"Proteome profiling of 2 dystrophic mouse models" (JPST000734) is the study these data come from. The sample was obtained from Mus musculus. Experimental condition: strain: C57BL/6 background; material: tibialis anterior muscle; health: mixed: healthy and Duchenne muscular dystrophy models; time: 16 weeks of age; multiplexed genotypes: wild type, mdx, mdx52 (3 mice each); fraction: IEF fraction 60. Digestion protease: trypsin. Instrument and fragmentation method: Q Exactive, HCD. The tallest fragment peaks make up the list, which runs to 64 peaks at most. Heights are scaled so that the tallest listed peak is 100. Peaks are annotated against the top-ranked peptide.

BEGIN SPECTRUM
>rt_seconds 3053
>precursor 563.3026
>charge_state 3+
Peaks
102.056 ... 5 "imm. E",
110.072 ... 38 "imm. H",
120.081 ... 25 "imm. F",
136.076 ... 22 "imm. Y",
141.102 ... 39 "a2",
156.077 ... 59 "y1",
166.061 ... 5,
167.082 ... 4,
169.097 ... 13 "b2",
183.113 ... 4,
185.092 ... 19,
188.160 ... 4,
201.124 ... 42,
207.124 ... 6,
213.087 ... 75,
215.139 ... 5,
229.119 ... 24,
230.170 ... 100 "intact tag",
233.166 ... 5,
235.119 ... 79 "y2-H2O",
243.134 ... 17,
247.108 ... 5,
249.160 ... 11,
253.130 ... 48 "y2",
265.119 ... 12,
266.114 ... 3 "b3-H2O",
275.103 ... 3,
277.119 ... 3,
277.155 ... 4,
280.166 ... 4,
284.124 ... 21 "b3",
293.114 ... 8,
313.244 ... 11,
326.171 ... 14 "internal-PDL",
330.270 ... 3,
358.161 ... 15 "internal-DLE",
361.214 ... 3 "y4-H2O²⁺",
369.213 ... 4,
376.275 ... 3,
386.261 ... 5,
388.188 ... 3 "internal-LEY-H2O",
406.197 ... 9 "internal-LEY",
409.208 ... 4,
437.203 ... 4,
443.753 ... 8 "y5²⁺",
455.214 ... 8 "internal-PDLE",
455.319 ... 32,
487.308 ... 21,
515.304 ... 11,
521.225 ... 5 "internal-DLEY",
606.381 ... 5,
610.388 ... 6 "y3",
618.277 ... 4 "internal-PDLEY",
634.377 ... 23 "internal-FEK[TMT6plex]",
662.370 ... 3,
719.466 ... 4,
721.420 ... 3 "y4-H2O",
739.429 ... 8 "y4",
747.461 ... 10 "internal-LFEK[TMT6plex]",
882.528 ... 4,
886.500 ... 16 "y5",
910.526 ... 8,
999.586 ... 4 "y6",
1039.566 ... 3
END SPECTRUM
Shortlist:
#1 APDLEYLFEK[TMT6plex]PH, 99%
Theoretical neutral mass: 1686.8820 Da
Precursor mass error: +2.3 ppm
Backbone bonds with an ion: 8 of 11
Protein: Succinate dehydrogenase assembly factor 2, mitochondrial (Sdhaf2, Q8C6I2)
Protein positions: 153-164
Species: Mus musculus